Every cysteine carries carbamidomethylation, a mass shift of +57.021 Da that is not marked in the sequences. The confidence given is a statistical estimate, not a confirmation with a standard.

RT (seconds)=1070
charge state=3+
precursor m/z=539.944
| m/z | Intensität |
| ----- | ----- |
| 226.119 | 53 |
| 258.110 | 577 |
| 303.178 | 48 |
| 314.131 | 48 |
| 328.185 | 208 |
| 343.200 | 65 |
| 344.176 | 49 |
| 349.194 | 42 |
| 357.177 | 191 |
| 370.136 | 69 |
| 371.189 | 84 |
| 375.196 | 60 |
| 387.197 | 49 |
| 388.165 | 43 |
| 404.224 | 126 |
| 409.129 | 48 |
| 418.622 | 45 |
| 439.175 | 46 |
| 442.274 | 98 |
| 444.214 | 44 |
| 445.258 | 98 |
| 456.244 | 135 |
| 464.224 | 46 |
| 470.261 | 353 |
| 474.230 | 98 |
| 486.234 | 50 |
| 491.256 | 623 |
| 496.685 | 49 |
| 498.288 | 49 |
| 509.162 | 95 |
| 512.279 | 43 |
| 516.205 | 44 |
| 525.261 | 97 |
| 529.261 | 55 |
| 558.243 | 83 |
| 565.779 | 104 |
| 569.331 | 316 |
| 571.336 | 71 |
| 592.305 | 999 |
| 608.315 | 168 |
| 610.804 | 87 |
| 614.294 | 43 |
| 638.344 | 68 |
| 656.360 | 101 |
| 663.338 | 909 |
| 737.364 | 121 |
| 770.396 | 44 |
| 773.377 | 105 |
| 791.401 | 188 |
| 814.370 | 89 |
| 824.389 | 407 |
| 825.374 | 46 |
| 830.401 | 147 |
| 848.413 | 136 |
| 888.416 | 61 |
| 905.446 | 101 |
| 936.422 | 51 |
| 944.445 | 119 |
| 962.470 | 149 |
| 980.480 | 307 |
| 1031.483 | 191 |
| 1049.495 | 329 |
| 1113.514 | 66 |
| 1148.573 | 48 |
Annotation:
ion	m/z
y2	303.178
y3	404.224
y4	491.256
y5	592.305
y6	663.338
y7	791.401
y8	848.413
y9	905.446
y10	962.470
y11	1049.495
y11^2	525.261
y12	1148.573
b3	328.185
b5	470.261
b6	569.331
b7	656.360
b9	770.396
y3-17	387.197
y4-17	474.230
y7-18	773.377
y8-18	830.401
y9-17	888.416
y9-18^2	444.214
y10-18	944.445
y11-18	1031.483
y12-18^2	565.779
b7-18	638.344
int(DAA)	258.110
int(DAAV)	357.177
int(IDAA)	371.189
Peptide candidates: {"VIDAAVSGGGQATSTQR": 0.99}
PTMs: none
Molecular formula: C65H112N22O26
Bonds covered: 12 of 16
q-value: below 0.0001
From protein: 17 kDa surface antigen (CCNA_00359, A0A0H3C5P3)
Taxon: Caulobacter vibrioides
Neutral mass: 1616.810 Da
Probable second peptide in the scan: VGVSEYAAQR (2+), giving b4 343.200, y5 608.315, y7 824.389, y9 980.480

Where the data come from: The sample was sourced from Caulobacter vibrioides NA1000. Sample conditions: strain: NA1000; medium: PYE. Peptides were generated by digestion with trypsin. Instrument | timsTOF Pro.